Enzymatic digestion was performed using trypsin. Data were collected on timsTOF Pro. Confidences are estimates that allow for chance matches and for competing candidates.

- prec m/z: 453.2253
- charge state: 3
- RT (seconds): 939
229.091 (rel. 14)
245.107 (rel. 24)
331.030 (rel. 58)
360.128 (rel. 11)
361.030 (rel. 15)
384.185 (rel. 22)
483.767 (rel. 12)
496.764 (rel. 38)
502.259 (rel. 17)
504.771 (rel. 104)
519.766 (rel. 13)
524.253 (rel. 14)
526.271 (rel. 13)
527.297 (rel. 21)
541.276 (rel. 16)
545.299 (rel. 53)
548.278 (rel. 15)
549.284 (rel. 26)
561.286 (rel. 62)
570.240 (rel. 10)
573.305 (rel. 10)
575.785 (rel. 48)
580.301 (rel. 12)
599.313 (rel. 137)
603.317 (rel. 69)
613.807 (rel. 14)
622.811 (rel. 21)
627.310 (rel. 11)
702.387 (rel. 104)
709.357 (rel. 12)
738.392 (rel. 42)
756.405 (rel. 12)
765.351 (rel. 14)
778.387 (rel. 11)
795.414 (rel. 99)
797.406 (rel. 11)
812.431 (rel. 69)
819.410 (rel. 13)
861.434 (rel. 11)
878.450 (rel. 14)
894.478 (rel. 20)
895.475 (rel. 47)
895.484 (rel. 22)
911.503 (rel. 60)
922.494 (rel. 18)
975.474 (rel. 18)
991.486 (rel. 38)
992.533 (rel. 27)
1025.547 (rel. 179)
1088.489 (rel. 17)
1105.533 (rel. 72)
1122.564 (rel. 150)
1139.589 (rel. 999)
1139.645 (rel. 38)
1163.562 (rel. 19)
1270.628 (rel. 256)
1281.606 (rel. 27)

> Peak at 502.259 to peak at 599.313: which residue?
Between the peaks lies a gap of 97.054, matching proline (P), for which the residue mass is 97.053.

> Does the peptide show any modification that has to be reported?
None to report.

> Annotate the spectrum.
mz,ion
229.09,internal NN
384.19,y3-NH3
502.26,y4
548.28,b10-H2O^2
599.31,y5
627.31,y11-NH3^2
738.39,y6-NH3
795.41,y7-NH3
812.43,y7
894.48,y8-NH3
895.48,y8-NH3 M+1
911.50,y8
1025.55,y9
1122.56,y10-NH3
1139.59,y10
1270.63,y11

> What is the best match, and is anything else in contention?
1. SMNNVGRPTRPE	0.99